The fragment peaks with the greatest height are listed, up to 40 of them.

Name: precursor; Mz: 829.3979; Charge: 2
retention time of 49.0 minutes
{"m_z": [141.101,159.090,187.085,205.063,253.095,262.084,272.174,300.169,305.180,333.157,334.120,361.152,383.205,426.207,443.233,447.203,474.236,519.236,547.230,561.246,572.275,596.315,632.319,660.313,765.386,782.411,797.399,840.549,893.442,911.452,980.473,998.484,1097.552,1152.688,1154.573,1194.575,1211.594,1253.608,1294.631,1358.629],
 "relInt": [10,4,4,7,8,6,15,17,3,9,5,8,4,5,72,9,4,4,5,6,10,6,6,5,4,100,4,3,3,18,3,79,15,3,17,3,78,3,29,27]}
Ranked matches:
  IWM(+15.99)GGVSEPLEPNGR (99%)
Formula: C72H112N20O23S
Mass error: -7.1 ppm
Bonds covered: 9 of 14
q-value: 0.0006
Species: Mus musculus
What each peak is: imm W = 159.090; internal M(+15.99)G = 205.063; internal M(+15.99)GG = 262.084; a2 = 272.174; b2 = 300.169; internal WM(+15.99) = 334.120; internal M(+15.99)GGV = 361.152; b3-CH4SO = 383.205; y4-NH3 = 426.207; y4 = 443.233; b3 = 447.203; b5 = 561.246; y5 = 572.275; b6-CH4SO = 596.315; a6 = 632.319; b6 = 660.313; y7-NH3 = 765.386; y7 = 782.411; prec-CH4SO²⁺ = 797.399; y8-H2O = 893.442; y8 = 911.452; y9-H2O = 980.473; y9 = 998.484; y10 = 1097.552; y11 = 1154.573; y12-NH3 = 1194.575; y12 = 1211.594; y13-CH4SO = 1294.631; y13 = 1358.629

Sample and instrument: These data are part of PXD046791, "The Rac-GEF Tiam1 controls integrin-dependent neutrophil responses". Sampled organism(s): Mus musculus. Recorded for this sample: material: neutrophils; treatment: fMLP; bait GST-Rac1-G15A; extract: GST-Rac1-G15A pull-down, high-pH reversed-phase fractions. The protease used was trypsin. Setup: Orbitrap Fusion Lumos, HCD.